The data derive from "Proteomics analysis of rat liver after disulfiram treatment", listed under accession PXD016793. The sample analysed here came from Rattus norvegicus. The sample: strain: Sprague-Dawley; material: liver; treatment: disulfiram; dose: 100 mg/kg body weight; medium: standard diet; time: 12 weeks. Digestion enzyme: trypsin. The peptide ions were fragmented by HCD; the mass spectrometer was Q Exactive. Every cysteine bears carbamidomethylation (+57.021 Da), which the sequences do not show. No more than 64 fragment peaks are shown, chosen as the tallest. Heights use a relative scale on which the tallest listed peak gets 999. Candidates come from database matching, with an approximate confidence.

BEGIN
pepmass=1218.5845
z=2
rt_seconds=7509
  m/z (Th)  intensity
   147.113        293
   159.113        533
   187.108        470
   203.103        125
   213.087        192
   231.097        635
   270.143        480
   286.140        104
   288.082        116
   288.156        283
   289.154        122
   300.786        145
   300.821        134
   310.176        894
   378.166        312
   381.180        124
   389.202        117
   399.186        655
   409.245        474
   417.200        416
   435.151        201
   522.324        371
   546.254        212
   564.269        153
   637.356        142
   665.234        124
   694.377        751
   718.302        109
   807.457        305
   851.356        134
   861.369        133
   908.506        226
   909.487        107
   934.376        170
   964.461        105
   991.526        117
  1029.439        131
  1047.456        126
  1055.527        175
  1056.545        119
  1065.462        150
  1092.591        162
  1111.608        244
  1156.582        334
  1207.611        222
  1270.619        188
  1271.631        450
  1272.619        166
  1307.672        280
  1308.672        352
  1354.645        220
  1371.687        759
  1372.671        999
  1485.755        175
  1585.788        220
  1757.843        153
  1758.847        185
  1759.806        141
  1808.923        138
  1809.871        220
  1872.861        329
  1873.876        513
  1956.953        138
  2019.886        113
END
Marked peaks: 147.113 is y1 +K | 310.176 is y2 +Y | 409.245 is y3 +V | 522.324 is y4 +I | 637.356 is y5 +D | 694.377 is y6 +G | 807.457 is y7 +L | 908.506 is y8 +T | 1055.527 is y9 +M[+15.9949] | 1156.582 is y10 +T | 1270.619 is y11 +N | 1371.687 is y12 +T | 1585.788 is y14 +TI | 1757.843 is y16 +GD | 1872.861 is y17 +N[+0.9840] | 187.108 is b2 +SV | 288.156 is b3 +T | 417.200 is b4 +E | 564.269 is b5 +F | 851.356 is b8 +N[+0.9840]GD | 1065.462 is b10 +TI | 1092.591 is y10-CH4SO | 1354.645 is y12-NH3 | 270.143 is b3-H2O | 399.186 is b4-H2O | 546.254 is b5-H2O | 718.302 is b7-H2O | 934.376 is b9-H2O | 1047.456 is b10-H2O | 159.113 is a2 | 389.202 is a4 | 203.103 is int(TE-CO) | 213.087 is int(TE-H2O) | 231.097 is int(TE) | 286.140 is int(LGD) | 288.082 is int(N[+0.9840]GD) | 378.166 is int(TEF) | 435.151 is int(FN[+0.9840]GD) | 1758.847 is y16 13C | 1873.876 is y17 13C
Proposed peptide: SVTEFN[+0.9840]GDTITNTM[+15.9949]TLGDIVYK - more likely than not
Measured neutral mass: 2435.154 Da